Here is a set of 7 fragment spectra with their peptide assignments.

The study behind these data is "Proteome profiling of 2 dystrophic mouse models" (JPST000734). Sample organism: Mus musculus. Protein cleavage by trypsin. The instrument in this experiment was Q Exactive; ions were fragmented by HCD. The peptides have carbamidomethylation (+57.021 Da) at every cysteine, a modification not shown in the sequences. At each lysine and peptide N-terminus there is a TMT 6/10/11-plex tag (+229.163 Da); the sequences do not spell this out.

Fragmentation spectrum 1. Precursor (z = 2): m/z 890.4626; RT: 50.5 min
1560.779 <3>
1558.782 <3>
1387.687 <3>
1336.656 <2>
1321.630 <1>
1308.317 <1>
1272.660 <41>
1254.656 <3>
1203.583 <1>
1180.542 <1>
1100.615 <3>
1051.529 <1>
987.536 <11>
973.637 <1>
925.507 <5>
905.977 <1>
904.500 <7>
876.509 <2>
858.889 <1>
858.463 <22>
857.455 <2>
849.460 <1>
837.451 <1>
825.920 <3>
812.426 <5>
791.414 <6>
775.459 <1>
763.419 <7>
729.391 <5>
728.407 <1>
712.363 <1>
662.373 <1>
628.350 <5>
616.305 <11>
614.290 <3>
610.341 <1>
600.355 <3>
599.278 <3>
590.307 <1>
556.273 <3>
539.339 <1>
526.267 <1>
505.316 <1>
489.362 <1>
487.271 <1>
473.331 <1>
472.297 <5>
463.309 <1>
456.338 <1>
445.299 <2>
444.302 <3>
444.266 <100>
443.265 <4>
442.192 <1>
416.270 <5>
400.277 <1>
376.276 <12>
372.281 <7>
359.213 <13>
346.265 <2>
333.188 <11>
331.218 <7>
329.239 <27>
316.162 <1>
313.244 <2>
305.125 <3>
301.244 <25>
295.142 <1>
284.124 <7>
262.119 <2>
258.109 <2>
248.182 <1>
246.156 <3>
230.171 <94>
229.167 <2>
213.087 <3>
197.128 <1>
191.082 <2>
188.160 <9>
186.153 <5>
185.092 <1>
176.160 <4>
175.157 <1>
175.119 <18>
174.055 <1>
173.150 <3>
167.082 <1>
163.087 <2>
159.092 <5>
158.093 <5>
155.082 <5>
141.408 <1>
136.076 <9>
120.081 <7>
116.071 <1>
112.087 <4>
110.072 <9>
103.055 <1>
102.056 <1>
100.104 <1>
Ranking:
#1 VDPSYLM(+15.99)LPGESAR (confidence 99%)
Intensity explained: 72% | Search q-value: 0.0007 | Measured neutral mass: 1778.911 Da
Explained peaks:
mz,ion
175.12,y1
246.16,y2
333.19,y3
616.31,y6
729.39,y7
1336.66,y12
329.24,b1
444.27,b2
628.35,b4
791.41,b5
904.50,b6
1051.53,b7
158.09,y1-NH3
316.16,y3-NH3
599.28,y6-NH3
712.36,y7-NH3
812.43,y8-CH4SO
925.51,y9-CH4SO
1272.66,y12-CH4SO
1387.69,y13-CH4SO
610.34,b4-H2O
987.54,b7-CH4SO
1100.62,b8-CH4SO
301.24,a1
416.27,a2
600.36,a4
763.42,a5
876.51,a6
858.46,precursor-CH4SO^2+
284.12,internal-PGE
442.19,internal-PGESA
102.06,imm. E
112.09,imm. R-NH3
136.08,imm. Y
230.17,cleaved tag

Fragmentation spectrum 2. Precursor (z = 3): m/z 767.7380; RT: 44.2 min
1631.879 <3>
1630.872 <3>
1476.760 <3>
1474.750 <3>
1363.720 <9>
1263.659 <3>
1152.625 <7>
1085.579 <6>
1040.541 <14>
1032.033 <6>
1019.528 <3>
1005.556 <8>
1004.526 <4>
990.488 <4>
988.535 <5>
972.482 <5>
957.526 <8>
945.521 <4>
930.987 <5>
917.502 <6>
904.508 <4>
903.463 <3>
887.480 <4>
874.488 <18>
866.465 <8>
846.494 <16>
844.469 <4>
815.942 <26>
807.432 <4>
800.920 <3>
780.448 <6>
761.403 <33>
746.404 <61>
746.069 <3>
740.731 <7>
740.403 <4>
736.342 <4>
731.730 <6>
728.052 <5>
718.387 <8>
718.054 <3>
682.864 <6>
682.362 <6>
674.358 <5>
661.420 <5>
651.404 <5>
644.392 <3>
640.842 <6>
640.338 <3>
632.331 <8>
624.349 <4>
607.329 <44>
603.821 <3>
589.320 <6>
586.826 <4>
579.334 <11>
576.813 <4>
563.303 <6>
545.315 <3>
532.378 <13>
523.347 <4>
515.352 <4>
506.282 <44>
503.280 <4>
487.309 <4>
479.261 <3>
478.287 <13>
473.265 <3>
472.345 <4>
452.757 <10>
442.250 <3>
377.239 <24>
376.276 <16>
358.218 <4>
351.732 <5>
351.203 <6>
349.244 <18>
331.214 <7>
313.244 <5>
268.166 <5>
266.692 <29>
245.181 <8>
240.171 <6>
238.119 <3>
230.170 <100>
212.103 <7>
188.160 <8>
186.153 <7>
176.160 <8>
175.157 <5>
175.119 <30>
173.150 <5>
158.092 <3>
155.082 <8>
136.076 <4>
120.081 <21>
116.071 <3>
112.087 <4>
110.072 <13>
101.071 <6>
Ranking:
#1 FETPGIM(+15.99)QFTNEEKR (confidence 99%)
Intensity explained: 65% | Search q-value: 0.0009 | Measured neutral mass: 2300.192 Da
Explained peaks:
mz,ion
175.12,y1
532.38,y2
266.69,y2^2+
661.42,y3
331.21,y3^2+
904.51,y5
452.76,y5^2+
1005.56,y6
503.28,y6^2+
1152.63,y7
576.81,y7^2+
640.84,y8^2+
377.24,b1
506.28,b2
607.33,b3
761.40,b5
874.49,b6
158.09,y1-NH3
515.35,y2-NH3
644.39,y3-NH3
887.48,y5-NH3
988.54,y6-NH3
1263.66,y8-NH3
632.33,y8-NH3^2+
1363.72,y9-CH4SO
1630.87,y12-CH4SO
589.32,b3-H2O
957.53,b7-CH4SO
1085.58,b8-CH4SO
349.24,a1
478.29,a2
579.33,a3
846.49,a6
746.40,precursor-CH4SO^3+
155.08,internal-PG
268.17,internal-PGI
487.31,internal-EK
101.07,imm. Q
112.09,imm. R-NH3
120.08,imm. F
230.17,cleaved tag
1631.88,y12-CH4SO iso1

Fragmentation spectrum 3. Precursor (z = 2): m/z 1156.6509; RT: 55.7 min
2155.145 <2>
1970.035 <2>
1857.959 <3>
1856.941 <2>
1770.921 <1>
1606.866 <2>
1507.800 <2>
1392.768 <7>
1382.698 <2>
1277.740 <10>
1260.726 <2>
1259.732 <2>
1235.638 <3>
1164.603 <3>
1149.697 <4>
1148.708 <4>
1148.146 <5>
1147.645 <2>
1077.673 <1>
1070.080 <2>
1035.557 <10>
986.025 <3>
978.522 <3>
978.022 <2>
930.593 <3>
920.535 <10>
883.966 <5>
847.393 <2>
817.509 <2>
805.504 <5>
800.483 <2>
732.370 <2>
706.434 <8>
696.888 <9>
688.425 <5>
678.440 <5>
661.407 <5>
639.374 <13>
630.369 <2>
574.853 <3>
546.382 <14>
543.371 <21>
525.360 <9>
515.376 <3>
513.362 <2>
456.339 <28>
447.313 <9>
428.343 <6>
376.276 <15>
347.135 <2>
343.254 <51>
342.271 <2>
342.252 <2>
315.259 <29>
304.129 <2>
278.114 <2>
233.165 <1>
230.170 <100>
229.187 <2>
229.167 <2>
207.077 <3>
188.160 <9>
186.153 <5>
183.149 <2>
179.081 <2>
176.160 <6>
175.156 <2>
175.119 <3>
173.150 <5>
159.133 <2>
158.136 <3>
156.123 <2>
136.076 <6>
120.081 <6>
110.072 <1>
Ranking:
#1 LLSYVDDEAFIRDVAK (confidence 99%)
Intensity explained: 83% | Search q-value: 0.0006 | Measured neutral mass: 2311.287 Da
Explained peaks:
mz,ion
376.28,y1
447.31,y2
546.38,y3
661.41,y4
817.51,y5
930.59,y6
1148.71,y8
574.85,y8^2+
1277.74,y9
639.37,y9^2+
1392.77,y10
696.89,y10^2+
1507.80,y11
1606.87,y12
1970.04,y15
343.25,b1
456.34,b2
543.37,b3
706.43,b4
805.50,b5
920.54,b6
1035.56,b7
1164.60,b8
1235.64,b9
1382.70,b10
883.97,b13^2+
800.48,y5-NH3
1259.73,y9-H2O
1260.73,y9-NH3
630.37,y9-H2O^2+
525.36,b3-H2O
688.43,b4-H2O
315.26,a1
428.34,a2
515.38,a3
678.44,a4
1147.65,precursor-H2O^2+
1148.15,precursor-NH3^2+
120.08,imm. F
136.08,imm. Y
230.17,cleaved tag

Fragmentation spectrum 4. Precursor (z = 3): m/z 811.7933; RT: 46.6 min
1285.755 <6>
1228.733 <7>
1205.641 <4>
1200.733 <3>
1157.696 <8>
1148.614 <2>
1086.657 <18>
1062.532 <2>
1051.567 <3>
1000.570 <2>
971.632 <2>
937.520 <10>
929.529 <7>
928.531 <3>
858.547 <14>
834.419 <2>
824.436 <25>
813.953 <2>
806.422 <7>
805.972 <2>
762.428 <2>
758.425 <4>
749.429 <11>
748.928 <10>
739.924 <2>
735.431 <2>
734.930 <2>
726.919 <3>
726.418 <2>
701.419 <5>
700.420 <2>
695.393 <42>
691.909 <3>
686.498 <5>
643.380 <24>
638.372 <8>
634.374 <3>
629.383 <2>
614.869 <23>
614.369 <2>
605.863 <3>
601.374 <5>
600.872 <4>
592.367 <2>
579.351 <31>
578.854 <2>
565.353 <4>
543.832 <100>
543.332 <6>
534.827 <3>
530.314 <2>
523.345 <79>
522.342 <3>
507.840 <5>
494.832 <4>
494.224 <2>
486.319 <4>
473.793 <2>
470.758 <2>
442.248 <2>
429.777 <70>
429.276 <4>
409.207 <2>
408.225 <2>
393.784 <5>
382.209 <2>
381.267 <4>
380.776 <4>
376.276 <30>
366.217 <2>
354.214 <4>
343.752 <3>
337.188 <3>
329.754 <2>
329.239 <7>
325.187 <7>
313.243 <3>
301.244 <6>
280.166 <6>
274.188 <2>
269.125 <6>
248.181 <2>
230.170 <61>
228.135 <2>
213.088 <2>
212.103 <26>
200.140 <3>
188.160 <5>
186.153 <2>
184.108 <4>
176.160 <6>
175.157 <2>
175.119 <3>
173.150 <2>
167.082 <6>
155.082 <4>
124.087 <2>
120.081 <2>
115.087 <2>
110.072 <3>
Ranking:
#1 VKGDLDAAGPNLEGDFK (confidence 99%)
Intensity explained: 81% | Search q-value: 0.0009 | Measured neutral mass: 2432.358 Da
Explained peaks:
mz,ion
376.28,y1
523.35,y2
638.37,y3
695.39,y4
824.44,y5
937.52,y6
1051.57,y7
1148.61,y8
1205.64,y9
329.24,b1
686.50,b2
343.75,b2^2+
858.55,b4
429.78,b4^2+
971.63,b5
486.32,b5^2+
1086.66,b6
543.83,b6^2+
1157.70,b7
579.35,b7^2+
1228.73,b8
614.87,b8^2+
1285.76,b9
643.38,b9^2+
691.91,b10^2+
748.93,b11^2+
806.42,y5-H2O
534.83,b6-H2O^2+
605.86,b8-H2O^2+
634.37,b9-H2O^2+
739.92,b11-H2O^2+
301.24,a1
1200.73,a8
155.08,internal-GP
184.11,internal-PN-CO
200.14,internal-NL-CO
212.10,internal-PN
228.14,internal-NL
269.13,internal-GPN
325.19,internal-PNL
382.21,internal-GPNL
530.31,internal-KGD
120.08,imm. F
230.17,cleaved tag
749.43,b11^2+ iso1

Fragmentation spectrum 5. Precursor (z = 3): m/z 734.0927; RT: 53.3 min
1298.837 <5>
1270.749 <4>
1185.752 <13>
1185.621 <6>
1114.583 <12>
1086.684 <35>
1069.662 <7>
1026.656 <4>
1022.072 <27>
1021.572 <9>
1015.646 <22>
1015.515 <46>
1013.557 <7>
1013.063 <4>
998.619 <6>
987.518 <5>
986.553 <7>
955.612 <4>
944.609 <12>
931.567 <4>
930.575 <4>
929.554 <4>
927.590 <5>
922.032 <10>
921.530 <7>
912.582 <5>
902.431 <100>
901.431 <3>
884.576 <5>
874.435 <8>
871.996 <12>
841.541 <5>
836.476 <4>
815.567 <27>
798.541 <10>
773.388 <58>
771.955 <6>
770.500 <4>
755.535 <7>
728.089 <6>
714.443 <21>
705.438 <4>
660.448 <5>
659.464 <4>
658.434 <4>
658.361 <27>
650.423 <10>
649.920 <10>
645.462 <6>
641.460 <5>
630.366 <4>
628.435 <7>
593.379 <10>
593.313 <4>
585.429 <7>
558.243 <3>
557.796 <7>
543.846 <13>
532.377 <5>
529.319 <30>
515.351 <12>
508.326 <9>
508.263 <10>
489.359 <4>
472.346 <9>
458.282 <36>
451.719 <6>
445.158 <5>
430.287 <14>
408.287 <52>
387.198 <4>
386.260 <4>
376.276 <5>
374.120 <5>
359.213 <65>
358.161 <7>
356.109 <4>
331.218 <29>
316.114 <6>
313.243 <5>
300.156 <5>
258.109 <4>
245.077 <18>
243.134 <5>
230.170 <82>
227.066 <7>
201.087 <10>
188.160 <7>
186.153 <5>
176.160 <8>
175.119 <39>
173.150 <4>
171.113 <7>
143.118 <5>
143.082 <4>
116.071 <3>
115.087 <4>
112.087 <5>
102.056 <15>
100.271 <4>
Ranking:
#1 EVAEDELVAAEGLLKR (confidence 99%)
Intensity explained: 82% | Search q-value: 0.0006 | Measured neutral mass: 2199.256 Da
Explained peaks:
mz,ion
175.12,y1
532.38,y2
645.46,y3
815.57,y5
408.29,y5^2+
944.61,y6
1015.65,y7
508.33,y7^2+
1086.68,y8
543.85,y8^2+
1185.75,y9
593.38,y9^2+
1298.84,y10
649.92,y10^2+
714.44,y11^2+
771.96,y12^2+
836.48,y13^2+
872.00,y14^2+
921.53,y15^2+
359.21,b1
458.28,b2
529.32,b3
658.36,b4
773.39,b5
902.43,b6
1015.52,b7
1114.58,b8
1185.62,b9
515.35,y2-NH3
628.44,y3-NH3
798.54,y5-NH3
927.59,y6-NH3
998.62,y7-NH3
1069.66,y8-NH3
705.44,y11-H2O^2+
331.22,a1
430.29,a2
630.37,a4
874.44,a6
987.52,a7
728.09,precursor-H2O^3+
115.09,internal-AA-CO
143.08,internal-AA
143.12,internal-VA-CO
171.11,internal-VA
201.09,internal-AE
227.07,internal-ED-H2O
243.13,internal-EL
245.08,internal-ED
258.11,internal-AEG
300.16,internal-VAE
316.11,internal-AED
356.11,internal-EDE-H2O
358.16,internal-DEL
374.12,internal-EDE
445.16,internal-AEDE
102.06,imm. E
112.09,imm. R-NH3
230.17,cleaved tag
650.42,y10^2+ iso1
922.03,y15^2+ iso1

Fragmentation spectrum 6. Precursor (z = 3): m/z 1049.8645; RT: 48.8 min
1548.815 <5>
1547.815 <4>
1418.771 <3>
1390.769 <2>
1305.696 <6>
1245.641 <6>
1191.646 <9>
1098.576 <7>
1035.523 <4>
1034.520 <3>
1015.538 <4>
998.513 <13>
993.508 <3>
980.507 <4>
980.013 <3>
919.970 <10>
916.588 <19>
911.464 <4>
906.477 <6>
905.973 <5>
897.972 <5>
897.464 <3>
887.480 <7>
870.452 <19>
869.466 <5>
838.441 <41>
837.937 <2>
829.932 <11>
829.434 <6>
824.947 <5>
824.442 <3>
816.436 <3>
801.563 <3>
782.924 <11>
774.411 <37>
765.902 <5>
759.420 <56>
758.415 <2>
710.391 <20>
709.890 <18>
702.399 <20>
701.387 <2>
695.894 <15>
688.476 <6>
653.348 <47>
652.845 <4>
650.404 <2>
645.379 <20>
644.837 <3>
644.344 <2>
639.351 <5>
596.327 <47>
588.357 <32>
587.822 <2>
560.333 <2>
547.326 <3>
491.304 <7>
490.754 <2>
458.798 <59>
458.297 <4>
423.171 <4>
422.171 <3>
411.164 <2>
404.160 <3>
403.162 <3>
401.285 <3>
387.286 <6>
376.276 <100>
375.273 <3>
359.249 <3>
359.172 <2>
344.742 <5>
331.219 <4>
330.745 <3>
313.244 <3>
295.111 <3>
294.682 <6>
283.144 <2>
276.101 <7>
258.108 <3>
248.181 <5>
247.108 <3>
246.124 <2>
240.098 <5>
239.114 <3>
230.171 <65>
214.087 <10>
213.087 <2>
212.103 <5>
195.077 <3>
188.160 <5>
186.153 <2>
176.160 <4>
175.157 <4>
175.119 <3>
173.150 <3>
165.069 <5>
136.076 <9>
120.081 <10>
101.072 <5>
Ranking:
#1 TKIDCDNLEQYFM(+15.99)QQGGGPDK (confidence 99%)
Intensity explained: 82% | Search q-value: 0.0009 | Measured neutral mass: 3146.572 Da
Explained peaks:
mz,ion
376.28,y1
491.30,y2
588.36,y3
294.68,y3^2+
645.38,y4
702.40,y5
759.42,y6
887.48,y7
1015.54,y8
331.22,b1
688.48,b2
344.74,b2^2+
801.56,b3
401.29,b3^2+
916.59,b4
458.80,b4^2+
1191.65,b6
596.33,b6^2+
1305.70,b7
653.35,b7^2+
1418.77,b8
709.89,b8^2+
1547.82,b9
774.41,b9^2+
838.44,b10^2+
919.97,b11^2+
993.51,b12^2+
359.25,y1-NH3
869.47,y7-H2O
870.45,y7-NH3
998.51,y8-NH3
1098.58,y9-CH4SO
1245.64,y10-CH4SO
644.34,b7-H2O^2+
644.84,b7-NH3^2+
765.90,b9-NH3^2+
829.43,b10-H2O^2+
829.93,b10-NH3^2+
911.46,b11-NH3^2+
1390.77,a8
212.10,internal-GGP
213.09,internal-PD
240.10,internal-EQ-H2O
258.11,internal-EQ
276.10,internal-M(+15.99)Q
295.11,internal-FM(+15.99)
404.16,internal-M(+15.99)QQ
423.17,internal-FM(+15.99)Q
101.07,imm. Q
120.08,imm. F
136.08,imm. Y
230.17,cleaved tag
710.39,b8^2+ iso1
1548.82,b9 iso1

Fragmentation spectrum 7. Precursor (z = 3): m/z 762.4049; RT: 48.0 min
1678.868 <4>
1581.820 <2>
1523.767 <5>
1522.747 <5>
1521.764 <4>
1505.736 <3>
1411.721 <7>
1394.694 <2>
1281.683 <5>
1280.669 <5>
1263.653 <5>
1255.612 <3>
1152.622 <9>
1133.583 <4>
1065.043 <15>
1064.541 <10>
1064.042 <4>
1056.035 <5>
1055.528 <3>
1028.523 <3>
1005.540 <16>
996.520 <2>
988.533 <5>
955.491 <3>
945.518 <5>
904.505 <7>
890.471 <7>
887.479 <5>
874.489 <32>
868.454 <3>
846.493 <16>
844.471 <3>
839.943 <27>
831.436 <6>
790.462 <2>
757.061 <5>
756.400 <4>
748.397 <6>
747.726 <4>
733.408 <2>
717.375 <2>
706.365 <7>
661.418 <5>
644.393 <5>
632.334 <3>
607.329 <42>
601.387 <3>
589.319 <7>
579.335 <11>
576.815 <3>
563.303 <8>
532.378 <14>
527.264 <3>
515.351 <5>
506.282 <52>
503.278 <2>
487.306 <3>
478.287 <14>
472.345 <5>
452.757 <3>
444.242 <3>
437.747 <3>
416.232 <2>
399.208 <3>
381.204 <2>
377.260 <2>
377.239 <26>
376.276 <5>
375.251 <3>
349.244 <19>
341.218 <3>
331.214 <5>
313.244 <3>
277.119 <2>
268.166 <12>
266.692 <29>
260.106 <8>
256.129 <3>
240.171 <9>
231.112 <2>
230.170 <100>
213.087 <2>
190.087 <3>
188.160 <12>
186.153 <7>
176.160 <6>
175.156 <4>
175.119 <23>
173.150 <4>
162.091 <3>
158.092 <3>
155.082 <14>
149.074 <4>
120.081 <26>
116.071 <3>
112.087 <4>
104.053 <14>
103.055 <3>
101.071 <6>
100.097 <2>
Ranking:
#1 FETPGIMQFTNEEKR (confidence 99%)
Intensity explained: 73% | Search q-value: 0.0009 | Measured neutral mass: 2284.193 Da
Explained peaks:
mz,ion
175.12,y1
532.38,y2
266.69,y2^2+
661.42,y3
331.21,y3^2+
790.46,y4
904.51,y5
452.76,y5^2+
503.28,y6^2+
1152.62,y7
576.82,y7^2+
1411.72,y9
706.37,y9^2+
1581.82,y11
1678.87,y12
839.94,y12^2+
890.47,y13^2+
377.24,b1
506.28,b2
607.33,b3
874.49,b6
1133.58,b8
158.09,y1-NH3
515.35,y2-NH3
644.39,y3-NH3
887.48,y5-NH3
444.24,y5-NH3^2+
988.53,y6-NH3
632.33,y8-NH3^2+
1394.69,y9-NH3
831.44,y12-NH3^2+
589.32,b3-H2O
349.24,a1
478.29,a2
579.34,a3
846.49,a6
756.40,precursor-H2O^3+
155.08,internal-PG
256.13,internal-TPG
260.11,internal-MQ
268.17,internal-PGI
399.21,internal-PGIM
487.31,internal-EK
527.26,internal-PGIMQ
101.07,imm. Q
104.05,imm. M
112.09,imm. R-NH3
120.08,imm. F
230.17,cleaved tag